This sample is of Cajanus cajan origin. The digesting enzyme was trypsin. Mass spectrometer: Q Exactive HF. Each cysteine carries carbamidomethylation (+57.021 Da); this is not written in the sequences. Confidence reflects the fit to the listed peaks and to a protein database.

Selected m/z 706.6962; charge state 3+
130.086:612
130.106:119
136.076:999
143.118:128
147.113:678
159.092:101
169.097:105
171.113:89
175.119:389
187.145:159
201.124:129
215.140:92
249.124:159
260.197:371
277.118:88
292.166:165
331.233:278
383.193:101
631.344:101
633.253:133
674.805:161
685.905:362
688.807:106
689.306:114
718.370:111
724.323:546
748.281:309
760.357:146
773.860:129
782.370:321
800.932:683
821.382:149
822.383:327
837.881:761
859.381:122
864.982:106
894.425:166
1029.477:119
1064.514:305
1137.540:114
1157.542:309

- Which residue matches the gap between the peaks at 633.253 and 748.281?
  With a residue mass of 115.027, aspartate (D) matches the gap of 115.028.

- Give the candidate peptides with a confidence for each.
  (-17.03)-QDYKDDITREEAVQLALK
Assignment confidence: 99%

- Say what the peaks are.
  130.086: y(1)-NH3, 136.076: immonium Y, 143.118: int. AV-CO, 147.113: y(1), 171.113: int. AV, 187.145: int. IT-CO, 215.140: int. IT, 260.197: y(2), 292.166: int. YK, 331.233: y(3), 631.344: y(16)^3+, 633.253: b(5), 685.905: y(12)^2+, 688.807: b(11)^2+, 689.306: b(11)^2+ isotope, 724.323: b(12)^2+, 748.281: b(6), 773.860: b(13)^2+, 800.932: y(14)^2+, 837.881: b(14)^2+, 864.982: y(15)^2+, 894.425: b(15)^2+